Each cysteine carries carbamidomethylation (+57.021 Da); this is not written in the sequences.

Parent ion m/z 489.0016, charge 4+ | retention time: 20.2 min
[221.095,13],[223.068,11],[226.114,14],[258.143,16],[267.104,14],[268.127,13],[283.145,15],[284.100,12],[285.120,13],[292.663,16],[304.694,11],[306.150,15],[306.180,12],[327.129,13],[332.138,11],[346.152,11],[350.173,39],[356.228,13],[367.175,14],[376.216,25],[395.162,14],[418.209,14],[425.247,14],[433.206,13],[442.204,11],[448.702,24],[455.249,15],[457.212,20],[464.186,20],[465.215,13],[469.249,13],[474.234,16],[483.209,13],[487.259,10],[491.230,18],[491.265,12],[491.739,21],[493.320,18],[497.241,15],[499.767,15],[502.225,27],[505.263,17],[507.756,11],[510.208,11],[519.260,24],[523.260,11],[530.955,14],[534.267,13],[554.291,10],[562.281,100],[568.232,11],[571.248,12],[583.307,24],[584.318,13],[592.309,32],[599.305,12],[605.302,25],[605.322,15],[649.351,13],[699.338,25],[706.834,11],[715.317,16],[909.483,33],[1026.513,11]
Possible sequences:
- KFNEHTSSLPIHGEASAK	fairly confident
Chemical formula: C85H133N25O28
Mass error: +1.1 ppm
Matched intensity: 37%
Bonds covered: 7 of 17
Precursor neutral mass: 1951.977 Da
Residues whose order the peaks leave open: K1-E4, T6-L9, P10-I11, A15-K18
What each peak is:
| m/z | ion |
|---|---|
| 376.216 | y4 |
| 505.263 | y5 |
| 562.281 | y6 |
| 699.338 | y7 |
| 350.173 | y7^2 |
| 909.483 | y9 |
| 455.249 | y9^2 |
| 649.351 | y13^2 |
| 519.260 | b4 |
| 487.259 | y5-H2O |
| 502.225 | b4-NH3 |
| 457.212 | b8-H2O^2 |
| 1026.513 | b9-H2O |
| 491.265 | a4 |
| 534.267 | int(PIHGE) |
| 605.302 | int(PIHGEA) |

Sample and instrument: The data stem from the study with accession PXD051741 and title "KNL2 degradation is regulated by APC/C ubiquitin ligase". Species sampled: Arabidopsis thaliana. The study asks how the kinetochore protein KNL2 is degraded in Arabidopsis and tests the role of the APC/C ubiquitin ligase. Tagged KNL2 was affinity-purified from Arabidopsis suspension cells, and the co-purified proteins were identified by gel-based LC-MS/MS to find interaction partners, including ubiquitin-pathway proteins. Conditions of this sample: extract: IgG bead affinity purification, in-gel tryptic digest. Proteolytic enzyme: trypsin. Source instrument: maXis.